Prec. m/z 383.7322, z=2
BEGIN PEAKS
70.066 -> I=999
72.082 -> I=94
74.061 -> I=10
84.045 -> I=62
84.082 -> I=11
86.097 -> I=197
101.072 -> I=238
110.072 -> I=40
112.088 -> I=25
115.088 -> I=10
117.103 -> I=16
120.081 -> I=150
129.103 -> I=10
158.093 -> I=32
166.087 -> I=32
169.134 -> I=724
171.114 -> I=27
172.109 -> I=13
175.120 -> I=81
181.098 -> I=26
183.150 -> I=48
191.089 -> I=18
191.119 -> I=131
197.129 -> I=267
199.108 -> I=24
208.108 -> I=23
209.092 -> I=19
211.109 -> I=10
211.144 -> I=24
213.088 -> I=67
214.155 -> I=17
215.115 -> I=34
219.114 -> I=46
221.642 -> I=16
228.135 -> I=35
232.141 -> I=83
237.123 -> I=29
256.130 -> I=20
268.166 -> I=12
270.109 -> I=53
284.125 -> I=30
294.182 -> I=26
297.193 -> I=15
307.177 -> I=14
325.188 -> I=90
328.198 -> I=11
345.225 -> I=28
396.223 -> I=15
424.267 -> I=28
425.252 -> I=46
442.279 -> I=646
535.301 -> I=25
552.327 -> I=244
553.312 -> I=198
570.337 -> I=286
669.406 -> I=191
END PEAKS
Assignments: 70.066 imm(P) | 72.082 imm(V) | 84.045 imm(Q-NH3) | 86.097 imm(L/I) | 101.072 imm(Q) | 112.088 imm(R-NH3) | 158.093 y1-NH3 | 169.134 a2 | 171.114 internal IG | 175.120 y1 | 183.150 internal PI-CO | 197.129 b2 | 211.144 internal PI | 215.115 y2-NH3 | 221.642 y4++ | 228.135 internal VQ | 232.141 y2 | 268.166 internal PIG | 297.193 a3 | 307.177 b3-H2O | 325.188 b3 | 328.198 y3-NH3 | 345.225 y3 | 396.223 internal QPIG | 424.267 y4-H2O | 425.252 y4-NH3 | 442.279 y4 | 553.312 y5-NH3 | 570.337 y5 | 669.406 y6
ID: PVQPIGR (confident, 99%)
PTMs: none; Formula: C34H59N11O9; Precursor mass error: +0.2 ppm; Explained intensity: 81%; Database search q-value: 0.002; Measured neutral mass: 765.450 Da; Residues the ladder does not order: none

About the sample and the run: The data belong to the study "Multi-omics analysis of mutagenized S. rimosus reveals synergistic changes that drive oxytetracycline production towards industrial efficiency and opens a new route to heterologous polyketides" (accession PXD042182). Derived from Streptomyces rimosus subsp. rimosus. Experimental condition: material: cells. Proteolysis was carried out with trypsin. Run on Q Exactive HF. Multiply charged fragments may be listed at their singly charged m/z, since the data were charge-deconvoluted.